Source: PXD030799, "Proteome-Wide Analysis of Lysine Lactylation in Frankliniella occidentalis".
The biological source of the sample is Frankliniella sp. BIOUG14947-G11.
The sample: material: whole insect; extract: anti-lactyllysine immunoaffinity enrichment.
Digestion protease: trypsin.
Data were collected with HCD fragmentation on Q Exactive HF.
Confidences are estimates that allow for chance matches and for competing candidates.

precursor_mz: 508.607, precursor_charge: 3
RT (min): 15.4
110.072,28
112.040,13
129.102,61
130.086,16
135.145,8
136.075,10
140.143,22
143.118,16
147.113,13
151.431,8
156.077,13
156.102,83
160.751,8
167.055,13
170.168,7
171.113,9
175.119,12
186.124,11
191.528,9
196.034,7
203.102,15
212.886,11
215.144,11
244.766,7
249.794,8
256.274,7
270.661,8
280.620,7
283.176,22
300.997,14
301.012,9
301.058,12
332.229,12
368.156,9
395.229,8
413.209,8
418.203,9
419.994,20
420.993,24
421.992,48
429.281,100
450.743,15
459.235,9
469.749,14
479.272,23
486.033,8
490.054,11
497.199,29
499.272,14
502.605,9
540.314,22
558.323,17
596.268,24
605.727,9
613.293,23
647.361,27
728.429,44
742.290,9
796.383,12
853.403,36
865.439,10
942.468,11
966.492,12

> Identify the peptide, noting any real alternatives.
TEHEVK[Lactyl]GLEPGKK
Est. probability: 90%

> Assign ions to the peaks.
y4 429.281
y1-H2O 129.102
y7 728.429
b7 853.403
b4 497.199
Imm-H 110.072
y11^2 647.361
b5 596.268
int PGK 283.176
y5-H2O 540.314
y5 558.323
int GL-CO 143.118
y1-NH3 130.086
a2 203.102
y1 147.113
b6 796.383
y3 332.229
b8 966.492
int GK 186.124
y4^2 215.144
int GL 171.113
b3 368.156
prec-H2O^3 502.605
b7-H2O^2 418.203
y5-H2O^2 270.661

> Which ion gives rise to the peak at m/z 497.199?
That peak, m/z 497.199, is b4: the first 4 residues (TEHE), charge 1+.

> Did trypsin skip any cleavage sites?
Yes; the enzyme missed 1, after K12.

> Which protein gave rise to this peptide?
Twitchin isoform X2 (LOC113201767, A0A9C6X3R7, Frankliniella occidentalis), residues 3434 to 3446 (not unique: other genes encoding it, 1).